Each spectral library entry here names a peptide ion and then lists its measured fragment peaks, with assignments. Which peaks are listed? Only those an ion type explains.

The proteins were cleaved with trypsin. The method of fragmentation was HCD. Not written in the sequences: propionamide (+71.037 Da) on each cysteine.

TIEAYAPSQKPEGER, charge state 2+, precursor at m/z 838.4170
136.0754	7	imm. Y
175.1184	14	y1+
187.1439	40	a2+
201.0878	5	int. EA
215.1387	20	b2+
313.1489	3	int. PSQ
326.1693	4	b3-H2O+
344.1801	13	b3+
361.1844	8	y3+
364.1489	4	int. EAY
415.2205	18	b4+
560.2705	10	b5-H2O+
587.2809	17	y5+
930.4608	5	y8+
1010.4822	4	y9-NH3+
1027.5150	100	y9+
1098.5583	29	y10+
1261.6144	17	y11+
1332.6427	9	y12+
1461.6870	11	y13+
Probability: 99%

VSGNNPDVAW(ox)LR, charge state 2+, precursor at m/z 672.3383
159.1129	10	a2+
169.0964	10	b2-H2O+
171.1123	7	int. VA
172.0713	6	int. GN
175.1188	20	y1+
187.1077	15	b2+
226.1176	8	b3-H2O+
259.1030	10	int. SGN
288.2012	6	y2+
358.1725	6	b4+
373.1466	10	int. SGNN
455.1804	9	b5-NH3+
472.2679	75	y3-H2O+
490.2744	9	y3+
543.3033	6	y4-H2O+
561.3138	23	y4+
660.3832	30	y5+
775.4071	9	y6+
872.4614	100	y7+
986.5091	13	y8+
1157.5652	10	y10+
1244.5924	6	y11+
Probability: 90%

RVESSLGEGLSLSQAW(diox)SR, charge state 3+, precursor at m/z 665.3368
143.1173	8	int. LG-CO
171.1128	5	int. LG
173.1281	16	int. SL-CO
175.1184	9	y1+
183.1118	5	int. SL-H2O
187.0712	18	int. GE
201.1222	14	int. SL
216.0967	5	int. SQ
240.1336	9	int. SLG-H2O
244.0921	8	int. GEG
258.1442	5	int. SLG
262.1498	8	y2+
287.1349	4	int. SQA
385.2178	6	b3+
463.1918	18	y3-NH3+
480.2186	15	y3+
541.2750	5	b5-H2O+
551.2557	44	y4+
559.2825	9	b5+
662.2899	5	y5-NH3+
672.3654	21	b6+
679.3133	34	y5+
729.3892	24	b7+
748.3333	5	y6-H2O+
766.3453	100	y6+
830.4337	6	a8+
858.4280	29	b8+
879.4305	32	y7+
915.4506	78	b9+
948.4535	5	y8-H2O+
966.4623	53	y8+
1000.5455	12	a10+
1028.5372	14	b10+
1097.5544	29	b11-H2O+
1115.5610	15	b11+
1136.5618	5	y10+
Probability: 90%